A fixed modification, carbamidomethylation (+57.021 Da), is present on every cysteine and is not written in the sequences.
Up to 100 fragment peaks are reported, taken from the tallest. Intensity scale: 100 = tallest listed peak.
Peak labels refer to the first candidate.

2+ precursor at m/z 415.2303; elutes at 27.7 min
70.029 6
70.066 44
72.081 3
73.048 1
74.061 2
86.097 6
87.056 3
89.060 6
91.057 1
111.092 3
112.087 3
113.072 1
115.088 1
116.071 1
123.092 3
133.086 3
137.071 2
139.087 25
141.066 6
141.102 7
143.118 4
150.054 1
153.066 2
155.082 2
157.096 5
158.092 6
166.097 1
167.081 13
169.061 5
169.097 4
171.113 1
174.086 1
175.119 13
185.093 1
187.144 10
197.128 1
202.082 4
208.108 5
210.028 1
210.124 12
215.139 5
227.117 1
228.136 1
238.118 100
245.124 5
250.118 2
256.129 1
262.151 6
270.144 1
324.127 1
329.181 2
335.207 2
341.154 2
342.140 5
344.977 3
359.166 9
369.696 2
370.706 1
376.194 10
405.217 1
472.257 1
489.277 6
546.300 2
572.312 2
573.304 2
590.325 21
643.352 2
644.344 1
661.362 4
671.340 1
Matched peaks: 175.119 (y1) | 262.151 (y2) | 590.325 (y6) | 661.362 (y7) | 169.097 (b2) | 158.092 (y1-NH3) | 245.124 (y2-NH3) | 572.312 (y6-H2O) | 573.304 (y6-NH3) | 643.352 (y7-H2O) | 370.706 (y8-H2O²⁺) | 141.102 (a2) | 329.181 (int(ASGL)) | 70.066 (immonium P) | 86.097 (immonium L/I) | 112.087 (immonium R-NH3)
Suggested sequence: APAASGLSR (confidence 85%); alternatively PAAATATAR (confidence 10%)
Mods: none; Formula: C34H60N12O12; Error: +0.8 ppm; Specificity: one end was not made by the enzyme; Order not shown by the fragments: A1-P2, A4-L7

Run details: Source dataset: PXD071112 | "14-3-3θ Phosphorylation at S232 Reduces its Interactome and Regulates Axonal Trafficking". Sample species: Mus musculus. Recorded for this sample: material: cerebral cortex; genotype: Cre control; sex: female; time: 3 months of age; extract: anti-14-3-3θ immunoprecipitation. Protein cleavage by trypsin. Recorded with HCD fragmentation (instrument: LTQ Orbitrap Velos).